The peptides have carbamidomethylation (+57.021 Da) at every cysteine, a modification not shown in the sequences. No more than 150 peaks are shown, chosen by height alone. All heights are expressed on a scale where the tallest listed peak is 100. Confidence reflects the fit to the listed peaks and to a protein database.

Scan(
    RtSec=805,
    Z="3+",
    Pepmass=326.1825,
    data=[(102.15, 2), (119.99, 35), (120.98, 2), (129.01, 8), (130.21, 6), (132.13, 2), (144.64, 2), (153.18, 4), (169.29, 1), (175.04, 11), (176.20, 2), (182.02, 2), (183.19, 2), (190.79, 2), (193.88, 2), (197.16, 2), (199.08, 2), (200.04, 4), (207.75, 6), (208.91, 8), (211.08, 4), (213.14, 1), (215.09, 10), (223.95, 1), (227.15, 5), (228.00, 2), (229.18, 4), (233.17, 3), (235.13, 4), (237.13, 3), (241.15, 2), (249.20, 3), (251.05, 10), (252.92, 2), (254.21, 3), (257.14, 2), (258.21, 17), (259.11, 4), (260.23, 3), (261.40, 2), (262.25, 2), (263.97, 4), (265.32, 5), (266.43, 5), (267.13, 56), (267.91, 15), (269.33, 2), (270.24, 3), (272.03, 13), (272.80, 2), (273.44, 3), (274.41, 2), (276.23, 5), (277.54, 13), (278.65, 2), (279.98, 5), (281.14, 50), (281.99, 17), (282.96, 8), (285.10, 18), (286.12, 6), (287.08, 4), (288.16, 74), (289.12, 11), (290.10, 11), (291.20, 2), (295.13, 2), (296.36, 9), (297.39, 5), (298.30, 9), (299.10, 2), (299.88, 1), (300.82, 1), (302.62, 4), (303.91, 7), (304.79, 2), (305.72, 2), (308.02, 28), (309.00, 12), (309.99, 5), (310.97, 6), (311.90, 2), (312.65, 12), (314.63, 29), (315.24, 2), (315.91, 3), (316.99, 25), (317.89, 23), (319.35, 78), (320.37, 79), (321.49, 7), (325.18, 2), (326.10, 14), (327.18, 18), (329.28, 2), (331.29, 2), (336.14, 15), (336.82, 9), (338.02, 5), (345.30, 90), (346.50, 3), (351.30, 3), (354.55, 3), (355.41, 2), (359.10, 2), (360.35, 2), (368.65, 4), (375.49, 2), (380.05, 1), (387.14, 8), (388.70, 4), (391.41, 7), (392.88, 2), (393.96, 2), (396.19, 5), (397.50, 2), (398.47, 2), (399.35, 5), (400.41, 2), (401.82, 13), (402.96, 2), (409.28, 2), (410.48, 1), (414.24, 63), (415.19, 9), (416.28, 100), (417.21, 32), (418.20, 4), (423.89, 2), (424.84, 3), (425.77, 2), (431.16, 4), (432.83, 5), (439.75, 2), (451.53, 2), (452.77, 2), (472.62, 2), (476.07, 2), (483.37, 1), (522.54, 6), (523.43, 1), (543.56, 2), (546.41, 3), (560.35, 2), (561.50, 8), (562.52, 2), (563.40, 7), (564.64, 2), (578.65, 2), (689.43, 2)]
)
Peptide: RQEFQIR
Confidence: 50%
Lower-ranked matches: RKEM(ox)QLR (10%)
The evidence is split between these peptides.
Observed mass: 975.526 Da
Peak labels, assuming the first: {"119.99": "immonium F", "129.01": "a1+", "175.04": "y1+", "267.13": "b2-H2O+", "281.14": "b4++", "285.10": "b2+", "288.16": "y2+", "320.37": "p-H2O+++", "336.14": "b5-H2O++", "345.30": "b5++", "401.82": "b6++ or y6-H2O++", "414.24": "b3+", "415.19": "b3+ isotope", "416.28": "y3+", "417.21": "y3+ isotope", "563.40": "y4+"}

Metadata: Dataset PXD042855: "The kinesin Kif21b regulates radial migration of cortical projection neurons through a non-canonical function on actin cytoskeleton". The sample was prepared from Mus musculus. Conditions of this sample: material: brain cortex; time: embryonic day 18. Proteolysis was carried out with trypsin. Instrument: Orbitrap Exploris 480; fragmentation: CID. The fragment scans are low resolution (about ±0.5 m/z).